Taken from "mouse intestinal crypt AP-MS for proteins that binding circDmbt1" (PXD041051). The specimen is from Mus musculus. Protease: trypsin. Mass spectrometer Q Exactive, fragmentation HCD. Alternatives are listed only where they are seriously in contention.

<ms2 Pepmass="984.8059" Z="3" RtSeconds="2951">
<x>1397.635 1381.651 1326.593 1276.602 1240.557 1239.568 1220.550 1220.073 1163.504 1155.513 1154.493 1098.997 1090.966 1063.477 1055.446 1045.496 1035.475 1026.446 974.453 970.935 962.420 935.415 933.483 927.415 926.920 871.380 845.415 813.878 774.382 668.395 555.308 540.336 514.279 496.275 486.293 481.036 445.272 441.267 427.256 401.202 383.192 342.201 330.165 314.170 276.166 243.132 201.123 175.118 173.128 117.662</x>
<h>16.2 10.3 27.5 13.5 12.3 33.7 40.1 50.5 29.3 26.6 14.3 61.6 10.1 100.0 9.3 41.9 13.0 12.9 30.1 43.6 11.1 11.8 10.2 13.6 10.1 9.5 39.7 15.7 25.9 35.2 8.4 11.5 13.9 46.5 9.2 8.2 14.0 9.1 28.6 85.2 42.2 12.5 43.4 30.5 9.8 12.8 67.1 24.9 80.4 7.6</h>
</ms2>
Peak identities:
- 173.128: a(2)
- 175.118: y(1)
- 201.123: b(2)
- 243.132: int. IE
- 276.166: y(2)
- 314.170: int. IEA
- 330.165: b(3)
- 383.192: b(4)-H2O
- 401.202: b(4)
- 427.256: int. IEAL
- 496.275: b(5)-H2O
- 514.279: b(5)
- 774.382: y(6)
- 813.878: y(14) 2+
- 845.415: y(7)
- 871.380: y(15) 2+
- 926.920: y(16)-NH3 2+
- 927.415: y(16)-NH3 2+ isotope
- 935.415: y(16) 2+
- 962.420: y(17)-NH3 2+
- 970.935: y(17) 2+
- 974.453: y(8)
- 1026.446: y(18)-NH3 2+
- 1045.496: y(9)
- 1063.477: y(19) 2+
- 1098.997: y(20) 2+
- 1154.493: y(21)-H2O 2+
- 1163.504: y(21) 2+
- 1220.073: y(22) 2+
- 1239.568: y(10)
- 1276.602: y(23) 2+
- 1326.593: y(11)
- 1397.635: y(12)
Candidates, best first:
- SIEALLEAGQAQDTQASH[Carbamidomethyl]AEANQQQTR (confidence 0.75)
Observed mass: 2951.396 Da